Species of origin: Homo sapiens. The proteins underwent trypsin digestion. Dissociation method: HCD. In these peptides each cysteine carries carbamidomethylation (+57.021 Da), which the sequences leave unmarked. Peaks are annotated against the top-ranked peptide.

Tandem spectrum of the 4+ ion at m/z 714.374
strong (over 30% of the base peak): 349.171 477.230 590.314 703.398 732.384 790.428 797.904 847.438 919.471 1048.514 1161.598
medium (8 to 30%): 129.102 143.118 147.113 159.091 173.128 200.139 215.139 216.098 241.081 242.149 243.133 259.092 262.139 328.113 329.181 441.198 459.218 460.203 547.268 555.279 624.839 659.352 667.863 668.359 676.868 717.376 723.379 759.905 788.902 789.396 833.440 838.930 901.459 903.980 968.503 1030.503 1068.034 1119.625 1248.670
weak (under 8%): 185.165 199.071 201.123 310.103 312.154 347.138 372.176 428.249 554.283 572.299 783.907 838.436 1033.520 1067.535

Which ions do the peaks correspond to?
129.102 → y1-H2O
147.113 → y1
173.128 → int(SI-CO)
200.139 → b2
201.123 → int(SI)
215.139 → int(LE-CO)
216.098 → int(SQ)
241.081 → int(EE-H2O)
242.149 → int(LQ)
243.133 → int(LE)
259.092 → int(EE)
262.139 → y2
312.154 → b3-NH3
329.181 → b3
347.138 → int(SQM)
349.171 → y3
372.176 → int(IEE)
428.249 → b4
459.218 → y4-H2O
460.203 → y4-NH3
477.230 → y4
572.299 → y5-H2O
590.314 → y5
624.839 → b10²⁺
659.352 → b11-H2O²⁺
668.359 → b11²⁺
703.398 → y6
723.379 → b12-H2O²⁺
732.384 → b12²⁺
788.902 → b13-H2O²⁺
789.396 → b13-NH3²⁺
790.428 → y7
797.904 → b13²⁺
838.436 → b14-H2O²⁺
838.930 → b14-NH3²⁺
847.438 → b14²⁺
901.459 → y8-H2O
903.980 → b15²⁺
919.471 → y8
968.503 → b16²⁺
1030.503 → y9-H2O
1048.514 → y9
1067.535 → b18-H2O²⁺
1068.034 → b18-NH3²⁺
1119.625 → b9
1161.598 → y10
1248.670 → b10

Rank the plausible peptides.
AKEVFQRFLESQMVIEESILQSDK
Estimated confidence: confident, 99%

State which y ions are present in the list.
y1, y2, y3, y4, y5, y6, y7, y8, y9 and y10.

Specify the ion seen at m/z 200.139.
The ion observed at m/z 200.139 is b2. It represents the first 2 residues (AK), charge 1+.